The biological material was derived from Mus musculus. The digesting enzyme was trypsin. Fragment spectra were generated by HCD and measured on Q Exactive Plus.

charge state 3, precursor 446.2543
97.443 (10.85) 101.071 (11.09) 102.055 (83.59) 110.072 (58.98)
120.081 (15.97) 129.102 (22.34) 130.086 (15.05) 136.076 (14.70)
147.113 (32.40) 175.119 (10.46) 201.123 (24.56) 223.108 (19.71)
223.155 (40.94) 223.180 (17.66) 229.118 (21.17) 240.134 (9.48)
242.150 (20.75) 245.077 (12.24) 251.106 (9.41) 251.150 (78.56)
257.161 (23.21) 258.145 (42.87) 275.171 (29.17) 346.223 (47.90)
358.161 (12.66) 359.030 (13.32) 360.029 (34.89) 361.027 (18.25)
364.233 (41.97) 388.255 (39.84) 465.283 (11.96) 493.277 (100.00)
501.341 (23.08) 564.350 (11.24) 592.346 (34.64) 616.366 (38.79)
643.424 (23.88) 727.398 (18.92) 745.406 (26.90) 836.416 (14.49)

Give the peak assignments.
147.113 y1 +K | 275.171 y2 +Q | 388.255 y3 +L | 501.341 y4 +L | 616.366 y5 +D | 745.406 y6 +E | 251.150 b2 +HL | 364.233 b3 +L | 493.277 b4 +E | 592.346 b5 +V | 836.416 b7 +ED | 129.102 y1-H2O | 130.086 y1-NH3 | 257.161 y2-H2O | 258.145 y2-NH3 | 727.398 y6-H2O | 346.223 b3-H2O | 223.155 a2 | 465.283 a4 | 564.350 a5 | 201.123 int(EV-CO) | 229.118 int(EV) | 242.150 int(LQ) | 245.077 int(ED) | 358.161 int(EVE) | 101.071 immonium Q | 102.055 immonium E | 110.072 immonium H

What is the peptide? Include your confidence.
HLLEVEDLLQK - near certain, 99%

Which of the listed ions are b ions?
b2, b3, b4, b5 and b7.

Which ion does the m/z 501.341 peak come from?
The peak at m/z 501.341 is the ion y4, which here means the last 4 residues (LLQK), charge 1+.